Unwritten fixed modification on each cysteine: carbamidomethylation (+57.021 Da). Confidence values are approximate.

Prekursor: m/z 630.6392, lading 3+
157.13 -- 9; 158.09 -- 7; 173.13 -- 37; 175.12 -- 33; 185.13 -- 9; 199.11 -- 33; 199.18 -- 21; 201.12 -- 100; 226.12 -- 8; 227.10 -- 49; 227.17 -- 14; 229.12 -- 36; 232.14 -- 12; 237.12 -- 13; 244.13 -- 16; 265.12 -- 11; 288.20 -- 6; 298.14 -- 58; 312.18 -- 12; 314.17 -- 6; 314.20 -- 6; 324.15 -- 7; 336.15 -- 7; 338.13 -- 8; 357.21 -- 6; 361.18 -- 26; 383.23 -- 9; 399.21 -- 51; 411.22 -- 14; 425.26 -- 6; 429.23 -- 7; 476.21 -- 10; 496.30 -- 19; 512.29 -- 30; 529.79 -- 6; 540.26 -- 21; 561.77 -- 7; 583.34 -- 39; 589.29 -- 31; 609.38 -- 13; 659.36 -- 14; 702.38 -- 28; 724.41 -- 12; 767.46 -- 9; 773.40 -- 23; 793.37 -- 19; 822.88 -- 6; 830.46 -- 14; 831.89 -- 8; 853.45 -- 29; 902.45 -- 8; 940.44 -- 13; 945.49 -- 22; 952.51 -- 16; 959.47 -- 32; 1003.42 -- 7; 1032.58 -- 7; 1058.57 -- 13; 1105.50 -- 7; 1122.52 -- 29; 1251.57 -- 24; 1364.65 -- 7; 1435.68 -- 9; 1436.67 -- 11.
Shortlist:
#1 VEPEAIEYGENFISHR (99%)
Elemental formula: C84H124N22O28
Calculated monoisotopic mass: 1888.8955 Da
Mass error: +0.1 ppm
Share of listed intensity explained: 45%
Bonds covered: 13 of 15
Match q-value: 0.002
Precursor neutral mass: 1888.896 Da
Peak assignments: y1 +R (175.12) | y2 +H (312.18) | y3 +S (399.21) | y4 +I (512.29) | y5 +F (659.36) | y6 +N (773.40) | y7 +E (902.45) | y8 +G (959.47) | y9 +Y (1122.52) | y9++ (561.77) | y10 +E (1251.57) | y11 +I (1364.65) | y12 +A (1435.68) | b2 +VE (229.12) | y1-NH3 (158.09) | y9-NH3 (1105.50) | y14-NH3++ (822.88) | a2 (201.12) | int PEA (298.14) | int EAI (314.17) | int PEAI (411.22) | int PEAIE (540.26)

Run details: The material is from Nitrospira marina Nb-295. Cleavage enzyme: trypsin. Instrument = Q Exactive.